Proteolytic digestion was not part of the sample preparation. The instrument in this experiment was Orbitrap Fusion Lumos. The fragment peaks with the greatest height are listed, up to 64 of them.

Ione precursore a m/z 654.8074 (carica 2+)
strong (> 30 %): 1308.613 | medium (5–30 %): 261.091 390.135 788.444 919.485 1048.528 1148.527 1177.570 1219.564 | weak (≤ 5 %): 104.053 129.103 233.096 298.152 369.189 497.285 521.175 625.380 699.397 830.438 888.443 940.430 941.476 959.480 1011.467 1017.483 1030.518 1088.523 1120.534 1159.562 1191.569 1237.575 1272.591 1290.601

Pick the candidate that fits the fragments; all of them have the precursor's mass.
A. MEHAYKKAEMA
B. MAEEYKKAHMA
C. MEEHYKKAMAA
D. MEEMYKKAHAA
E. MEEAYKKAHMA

Candidate D. The matched b and y ions number 7 for A, 3 for B, 8 for C, 15 for D and 7 for E.

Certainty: 99%
Fragment assignments:
104.053 Imm-M
233.096 a2
261.091 b2
298.152 y3
369.189 y4
390.135 b3
497.285 y5
521.175 b4
625.380 y6
788.444 y7
919.485 y8
940.430 b7
1011.467 b8
1030.518 y9-H2O
1048.528 y9
1120.534 a9
1148.527 b9
1159.562 y10-H2O
1177.570 y10
1191.569 a10
1219.564 b10
1308.613 parent